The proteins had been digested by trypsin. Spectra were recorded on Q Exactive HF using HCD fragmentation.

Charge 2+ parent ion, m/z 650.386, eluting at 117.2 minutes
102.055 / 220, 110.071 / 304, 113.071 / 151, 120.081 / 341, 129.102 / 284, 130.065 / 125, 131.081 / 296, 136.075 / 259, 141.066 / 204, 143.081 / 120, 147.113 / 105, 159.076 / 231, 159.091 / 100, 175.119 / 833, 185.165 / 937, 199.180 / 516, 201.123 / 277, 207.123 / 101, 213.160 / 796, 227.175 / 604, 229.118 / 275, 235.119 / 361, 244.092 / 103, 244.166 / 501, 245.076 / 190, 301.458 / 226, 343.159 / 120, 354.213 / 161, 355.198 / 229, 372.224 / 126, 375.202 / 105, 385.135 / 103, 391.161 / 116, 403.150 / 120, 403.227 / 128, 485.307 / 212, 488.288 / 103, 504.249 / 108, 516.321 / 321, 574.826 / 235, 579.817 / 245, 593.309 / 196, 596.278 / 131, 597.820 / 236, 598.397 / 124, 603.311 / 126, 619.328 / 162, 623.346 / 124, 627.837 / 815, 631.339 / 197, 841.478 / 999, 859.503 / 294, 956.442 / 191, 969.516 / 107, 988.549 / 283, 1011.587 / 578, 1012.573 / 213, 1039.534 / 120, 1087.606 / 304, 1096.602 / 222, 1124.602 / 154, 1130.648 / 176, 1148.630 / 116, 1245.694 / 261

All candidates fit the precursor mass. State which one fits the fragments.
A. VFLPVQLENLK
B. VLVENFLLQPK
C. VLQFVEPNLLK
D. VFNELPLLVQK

Answer: B, VLVENFLLQPK. Matching the b and y ions to the spectrum gives 1 for A, 9 for B, 4 for C and 2 for D.

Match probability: 99%
Identified fragments: {"Imm-E": 102.055, "Imm-F": 120.081, "y1-H2O": 129.102, "y1": 147.113, "a2": 185.165, "b2": 213.160, "y2": 244.166, "VEN internal": 343.159, "y3-H2O": 354.213, "y3-NH3": 355.198, "y3": 372.224, "NFL internal": 375.202, "ENF internal": 391.161, "y4": 485.307, "NFLL internal": 488.288, "ENFL internal": 504.249, "y5": 598.397, "y7": 859.503, "y8": 988.549, "y9": 1087.606}
Probable co-eluting peptide: GTEDITSPHGIPLDLLDR, 3+, precursor 650.33. Ions: b2 159.076, y1 175.119, y3 403.227, y5 631.339, y7 841.478, y9 1011.587, y11 1245.694